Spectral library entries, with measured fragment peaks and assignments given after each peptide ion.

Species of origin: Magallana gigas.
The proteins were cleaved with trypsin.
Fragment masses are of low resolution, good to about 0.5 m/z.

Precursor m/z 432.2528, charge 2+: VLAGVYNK
mass=158.1, height=7
mass=175.1, height=8
mass=185.2, height=21 (a2)
mass=187.1, height=4
mass=199.2, height=4
mass=213.2, height=27 (b2)
mass=227.2, height=5
mass=246.2, height=6
mass=284.2, height=5 (b3)
mass=304.3, height=3
mass=310.4, height=3
mass=341.3, height=3 (b4)
mass=344.3, height=4
mass=365.6, height=3
mass=372.3, height=4
mass=395.5, height=3
mass=396.4, height=3
mass=397.3, height=8
mass=401.3, height=18
mass=404.4, height=3
mass=405.8, height=46
mass=407.5, height=4
mass=409.6, height=4
mass=410.6, height=5
mass=412.2, height=4
mass=413.4, height=7
mass=414.4, height=22
mass=415.3, height=12
mass=416.9, height=7
mass=419.8, height=12
mass=420.7, height=12
mass=421.4, height=5
mass=422.9, height=81 (parent-18^2)
mass=423.9, height=27
mass=425.6, height=13
mass=426.4, height=4
mass=440.4, height=4 (b5)
mass=475.9, height=7
mass=489.3, height=3
mass=501.3, height=4
mass=510.2, height=8
mass=523.4, height=4 (y4)
mass=534.5, height=9
mass=535.3, height=4
mass=540.5, height=6
mass=541.6, height=4
mass=546.0, height=4
mass=548.2, height=5
mass=553.6, height=14
mass=554.5, height=12
mass=555.4, height=4
mass=564.2, height=5
mass=565.6, height=4
mass=574.7, height=5
mass=580.3, height=15 (y5)
mass=588.4, height=4
mass=612.5, height=4
mass=616.4, height=3
mass=636.3, height=16
mass=637.3, height=5
mass=650.4, height=4
mass=651.4, height=100 (y6)
mass=652.4, height=12 (y6 isotope)
mass=764.5, height=4 (y7)
Certainty: 98%

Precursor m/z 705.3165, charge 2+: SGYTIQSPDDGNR
mass=346.2, height=5 (y3)
mass=391.2, height=10 (b4-18)
mass=409.2, height=5 (b4)
mass=461.2, height=4 (y4)
mass=476.2, height=4
mass=486.3, height=5
mass=494.3, height=5 (a5)
mass=502.7, height=5
mass=504.2, height=35 (b5-18)
mass=505.2, height=9 (b5-18 isotope)
mass=522.3, height=19 (b5)
mass=523.2, height=5 (b5 isotope)
mass=551.5, height=9
mass=599.7, height=100
mass=600.4, height=42
mass=601.0, height=13
mass=632.2, height=13
mass=633.4, height=13
mass=648.5, height=85
mass=649.5, height=8
mass=650.3, height=23 (b6)
mass=651.4, height=10 (b6 isotope)
mass=670.5, height=5
mass=672.7, height=4
mass=673.3, height=45 (y6)
mass=674.3, height=14 (y6 isotope)
mass=676.4, height=4
mass=679.1, height=6
mass=683.1, height=5
mass=684.0, height=5
mass=687.5, height=24
mass=688.3, height=16
mass=689.1, height=7
mass=690.5, height=5
mass=693.3, height=9
mass=695.7, height=12
mass=696.6, height=74 (parent-18^2)
mass=697.4, height=14
mass=719.3, height=6 (b7-18)
mass=737.4, height=11 (b7)
mass=738.4, height=4 (b7 isotope)
mass=750.6, height=4
mass=760.3, height=67 (y7)
mass=761.4, height=26 (y7 isotope)
mass=762.5, height=4
mass=806.0, height=7
mass=814.6, height=8
mass=822.6, height=4
mass=870.3, height=6 (y8-18)
mass=871.4, height=14 (y8-17)
mass=872.4, height=8 (y8-17 isotope)
mass=888.4, height=48 (y8)
mass=889.3, height=20 (y8 isotope)
mass=890.3, height=6
mass=1001.4, height=10 (y9)
mass=1002.5, height=6 (y9 isotope)
mass=1064.5, height=4 (b10)
mass=1101.6, height=5
mass=1102.5, height=9 (y10)
mass=1103.5, height=5
mass=1181.4, height=5
mass=1197.6, height=6
mass=1198.6, height=26
mass=1199.7, height=12
Certainty: 99%

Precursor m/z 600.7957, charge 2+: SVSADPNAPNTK
mass=187.1, height=7 (b2)
mass=256.2, height=4 (b3-18)
mass=274.2, height=18 (b3)
mass=275.2, height=2
mass=327.2, height=8 (b4-18)
mass=345.3, height=2
mass=371.4, height=5 (y7^2)
mass=422.4, height=2
mass=424.2, height=3
mass=426.3, height=2
mass=428.8, height=5 (y8^2)
mass=440.3, height=5
mass=441.3, height=3
mass=442.3, height=8
mass=459.3, height=47 (y4)
mass=460.3, height=42
mass=461.3, height=3
mass=498.9, height=7
mass=507.9, height=77 (y10^2)
mass=511.3, height=3
mass=512.3, height=2
mass=515.4, height=2
mass=530.3, height=6 (y5)
mass=556.3, height=4
mass=557.3, height=3
mass=564.4, height=2
mass=567.4, height=3
mass=568.4, height=3
mass=572.3, height=2
mass=574.4, height=2
mass=578.5, height=3
mass=582.5, height=9
mass=583.4, height=10
mass=584.3, height=2
mass=588.5, height=2
mass=589.3, height=2
mass=591.9, height=83 (parent-18^2)
mass=592.8, height=6
mass=628.3, height=3
mass=644.4, height=2
mass=662.3, height=3
mass=671.3, height=5 (b7)
mass=685.3, height=2
mass=689.5, height=2
mass=706.4, height=2
mass=723.4, height=2 (y7-18)
mass=724.4, height=9 (b8-18 or y7-17)
mass=725.3, height=4
mass=741.4, height=100 (y7)
mass=742.4, height=61
mass=743.3, height=11
mass=756.4, height=2
mass=760.4, height=4
mass=761.4, height=2
mass=856.4, height=34 (y8)
mass=857.4, height=8 (y8 isotope)
mass=927.5, height=13 (y9)
mass=928.5, height=4 (y9 isotope)
mass=996.4, height=2
mass=997.4, height=2 (y10-17)
mass=1014.5, height=63 (y10)
mass=1015.5, height=21 (y10 isotope)
mass=1054.4, height=5 (b11)
mass=1055.4, height=2 (b11 isotope)
Certainty: 99%

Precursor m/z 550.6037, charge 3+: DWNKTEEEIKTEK
mass=199.2, height=9
mass=274.2, height=11
mass=284.2, height=10
mass=302.3, height=9 (b2)
mass=309.7, height=9
mass=365.5, height=9
mass=377.3, height=10 (y3)
mass=429.9, height=13
mass=435.4, height=18
mass=438.7, height=10 (y7^2)
mass=457.4, height=8
mass=469.4, height=25
mass=475.2, height=63
mass=487.4, height=9
mass=494.5, height=9
mass=502.0, height=8
mass=505.4, height=15 (y4)
mass=506.4, height=23
mass=507.2, height=9
mass=512.3, height=67 (y12^3)
mass=512.9, height=59
mass=515.3, height=9
mass=516.1, height=14
mass=517.0, height=8
mass=519.5, height=8
mass=520.5, height=9
mass=523.6, height=9
mass=524.6, height=12
mass=530.3, height=17
mass=531.5, height=8
mass=532.4, height=36
mass=533.3, height=32
mass=534.3, height=8
mass=535.7, height=13
mass=538.0, height=22
mass=539.1, height=51
mass=540.6, height=13
mass=541.5, height=64
mass=542.4, height=26
mass=544.6, height=14
mass=583.5, height=14
mass=618.2, height=29 (y10^2 or y5)
mass=637.6, height=19 (b10^2)
mass=639.7, height=8
mass=648.1, height=46
mass=648.9, height=11
mass=666.2, height=23
mass=666.9, height=9
mass=675.1, height=76 (y11^2)
mass=676.0, height=16
mass=694.4, height=33
mass=697.4, height=8
mass=703.3, height=31
mass=704.1, height=20
mass=712.1, height=100
mass=713.1, height=27
mass=743.5, height=13
mass=747.5, height=8 (y6)
mass=752.6, height=16 (b12^2)
mass=761.6, height=18
mass=768.6, height=11
mass=787.5, height=8
mass=869.4, height=8
mass=889.5, height=10
Certainty: 98%

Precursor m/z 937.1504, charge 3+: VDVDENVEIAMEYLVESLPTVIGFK
mass=351.4, height=4 (y3)
mass=464.3, height=4 (y4)
mass=672.6, height=4
mass=754.4, height=13 (b13^2 or b7-17)
mass=755.1, height=7
mass=761.5, height=100 (y7)
mass=762.5, height=36 (y7 isotope)
mass=763.5, height=4
mass=771.5, height=11 (b7)
mass=772.5, height=4 (b7 isotope)
mass=811.1, height=16 (b14^2)
mass=834.4, height=13
mass=836.4, height=5
mass=852.6, height=5
mass=860.6, height=32 (b15^2)
mass=861.5, height=4
mass=874.6, height=21 (y8)
mass=875.6, height=10 (y8 isotope)
mass=900.5, height=5 (b8)
mass=904.6, height=4
mass=905.5, height=5
mass=909.3, height=4
mass=915.9, height=4
mass=916.7, height=5
mass=919.6, height=7
mass=923.2, height=4
mass=925.1, height=11 (b16^2)
mass=925.9, height=4
mass=927.7, height=4
mass=959.8, height=13 (b17-18^2)
mass=961.7, height=15 (y9)
mass=962.6, height=6 (y9 isotope)
mass=968.7, height=14 (b17^2)
mass=969.4, height=5
mass=996.8, height=5
mass=1013.5, height=16 (b9)
mass=1014.5, height=8 (b9 isotope)
mass=1016.2, height=52 (b18-18^2)
mass=1017.1, height=13
mass=1018.4, height=5
mass=1020.3, height=5 (y18^2)
mass=1025.3, height=13 (b18^2)
mass=1026.0, height=6
mass=1078.7, height=4
mass=1084.6, height=9 (b10)
mass=1085.6, height=5 (b10 isotope)
mass=1090.8, height=17 (y10)
mass=1091.8, height=8 (y10 isotope)
mass=1147.5, height=5
mass=1164.4, height=7
mass=1165.3, height=9
mass=1173.4, height=6
mass=1174.3, height=5
mass=1189.8, height=7 (y11)
mass=1190.9, height=7
mass=1191.7, height=4
mass=1215.7, height=6 (b11)
mass=1216.6, height=4 (b11 isotope)
mass=1230.4, height=15 (b22^2)
mass=1231.2, height=8
mass=1332.4, height=5 (b24^2)
mass=1344.6, height=5 (b12)
mass=1345.7, height=4 (b12 isotope)
mass=1507.8, height=4 (b13)
Certainty: 90%